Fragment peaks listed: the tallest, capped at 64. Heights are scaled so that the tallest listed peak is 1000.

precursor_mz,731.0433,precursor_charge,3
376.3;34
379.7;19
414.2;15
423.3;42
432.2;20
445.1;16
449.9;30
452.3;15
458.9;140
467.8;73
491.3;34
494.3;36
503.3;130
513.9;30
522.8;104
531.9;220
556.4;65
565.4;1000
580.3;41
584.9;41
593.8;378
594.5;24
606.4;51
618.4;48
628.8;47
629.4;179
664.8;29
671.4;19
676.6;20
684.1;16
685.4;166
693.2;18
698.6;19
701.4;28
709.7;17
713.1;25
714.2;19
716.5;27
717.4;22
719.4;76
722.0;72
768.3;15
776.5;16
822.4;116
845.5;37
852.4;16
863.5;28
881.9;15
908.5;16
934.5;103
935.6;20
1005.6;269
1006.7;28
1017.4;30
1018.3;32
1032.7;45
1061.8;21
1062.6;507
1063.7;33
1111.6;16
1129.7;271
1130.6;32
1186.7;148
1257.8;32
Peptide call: [+229.1629]-ADTTTGSAAGPPLSEDDK[+229.1629] (near certain)
Modifications: a TMT 6/10/11-plex tag on the N-terminus and a TMT 6/10/11-plex tag on K18
Chemical formula: C86[13C]8H153N21[15N]2O36
Mass error: +1.1 ppm
Intensity explained: 77%
Measured neutral mass: 2190.108 Da
Order taken from the database: A1-T4, G6-S7, P12-L13, S14-E15
Interpreted peaks: 376.3 = y1 | 491.3 = y2 | 494.3 = b9-H2O 2+ | 503.3 = b9 2+ | 522.8 = b10-H2O 2+ | 531.9 = b10 2+ | 565.4 = y8 2+ | 580.3 = b11 2+ | 584.9 = y9-H2O 2+ | 593.8 = y9 2+ | 606.4 = y3 | 618.4 = b4 | 664.8 = y11 2+ | 685.4 = b13 2+ | 701.4 = b5-H2O | 719.4 = b5 | 822.4 = y5 | 845.5 = b7-H2O | 863.5 = b7 | 934.5 = b8 | 1005.6 = b9 | 1006.7 = b9 isotope | 1032.7 = y7 | 1062.6 = b10 | 1063.7 = b10 isotope | 1129.7 = y8 | 1130.6 = y8 isotope | 1186.7 = y9 | 1257.8 = y10

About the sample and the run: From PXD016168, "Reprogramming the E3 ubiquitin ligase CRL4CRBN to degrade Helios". The analysed material came from Homo sapiens. Sample conditions: run type: fraction series; strain: Jurkat; material: cells; health: T-cell acute lymphoblastic leukemia cell line; time: 4 hours; tmt channels: vehicle (DMSO) x3, ALV1 1 µM, ALV2 1 µM; fraction: 14. Digest: trypsin. Fragmentation was carried out by CID, with Orbitrap Fusion Lumos as the instrument. The fragment scans are low resolution (about ±0.5 m/z).